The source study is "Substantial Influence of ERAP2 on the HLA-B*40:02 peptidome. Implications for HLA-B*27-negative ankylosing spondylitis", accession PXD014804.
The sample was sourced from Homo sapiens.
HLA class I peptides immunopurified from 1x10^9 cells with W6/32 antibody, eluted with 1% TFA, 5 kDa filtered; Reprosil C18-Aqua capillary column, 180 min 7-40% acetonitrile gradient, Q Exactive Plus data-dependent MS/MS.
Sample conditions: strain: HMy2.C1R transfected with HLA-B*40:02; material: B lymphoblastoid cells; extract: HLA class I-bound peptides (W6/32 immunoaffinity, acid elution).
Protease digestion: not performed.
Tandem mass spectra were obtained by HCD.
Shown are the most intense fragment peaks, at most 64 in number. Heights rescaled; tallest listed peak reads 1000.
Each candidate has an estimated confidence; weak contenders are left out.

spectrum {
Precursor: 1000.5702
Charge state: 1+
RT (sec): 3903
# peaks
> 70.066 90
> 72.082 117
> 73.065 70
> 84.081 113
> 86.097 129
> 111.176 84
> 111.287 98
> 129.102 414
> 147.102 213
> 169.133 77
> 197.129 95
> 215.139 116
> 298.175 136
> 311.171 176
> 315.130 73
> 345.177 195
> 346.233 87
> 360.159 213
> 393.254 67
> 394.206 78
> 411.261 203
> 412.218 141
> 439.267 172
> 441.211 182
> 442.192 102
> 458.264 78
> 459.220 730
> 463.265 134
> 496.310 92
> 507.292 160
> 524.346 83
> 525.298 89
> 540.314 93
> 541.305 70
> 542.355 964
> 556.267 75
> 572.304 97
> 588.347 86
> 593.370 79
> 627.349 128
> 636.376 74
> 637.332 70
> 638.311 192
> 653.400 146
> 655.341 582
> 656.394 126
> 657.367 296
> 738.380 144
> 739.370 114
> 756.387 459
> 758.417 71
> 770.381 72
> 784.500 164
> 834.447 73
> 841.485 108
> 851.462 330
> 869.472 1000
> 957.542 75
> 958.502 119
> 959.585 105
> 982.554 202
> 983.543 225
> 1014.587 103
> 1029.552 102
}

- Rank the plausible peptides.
  - SEKNPVTLL, 0.99

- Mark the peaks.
  70.066 -> imm(P) | 72.082 -> imm(V) | 84.081 -> imm(K-NH3) | 86.097 -> imm(L/I) | 169.133 -> int PV-CO | 197.129 -> int PV | 215.139 -> int TL | 298.175 -> int PVT | 311.171 -> int NPV | 345.177 -> b3 | 346.233 -> y3 | 411.261 -> int PVTL | 412.218 -> int NPVT | 439.267 -> int KNPV | 441.211 -> b4-H2O | 442.192 -> b4-NH3 | 459.220 -> b4 | 524.346 -> y5-H2O | 542.355 -> y5 | 556.267 -> b5 | 627.349 -> a6 | 637.332 -> b6-H2O | 638.311 -> b6-NH3 | 655.341 -> b6 | 656.394 -> y6 | 738.380 -> b7-H2O | 756.387 -> b7 | 784.500 -> y7 | 851.462 -> b8-H2O | 869.472 -> b8 | 982.554 -> precursor-H2O | 983.543 -> precursor-NH3

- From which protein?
  Spindle and kinetochore-associated protein 2 (SKA2, Q8WVK7), residues 39 to 47.

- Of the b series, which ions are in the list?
  b3, b4, b5, b6, b7 and b8.

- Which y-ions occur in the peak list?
  y3, y5, y6 and y7.